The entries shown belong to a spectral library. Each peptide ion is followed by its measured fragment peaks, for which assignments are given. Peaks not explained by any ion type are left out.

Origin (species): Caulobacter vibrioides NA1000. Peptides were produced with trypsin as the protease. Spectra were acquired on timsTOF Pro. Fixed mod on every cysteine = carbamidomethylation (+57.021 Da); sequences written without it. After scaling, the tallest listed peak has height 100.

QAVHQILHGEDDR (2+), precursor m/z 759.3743
290.145, 8 y2 / 419.197, 4 b4-17
547.266, 4 b5-17 / 564.283, 4 b5
591.240, 4 y5 / 660.352, 2 b6-17
728.292, 7 y6 / 841.373, 2 y7
910.499, 2 b8-17 / 954.458, 3 y8
966.544, 3 b9-18 / 1082.527, 6 y9
1219.580, 9 y10 / 1517.749, 100 precursor
Estimated confidence: 99%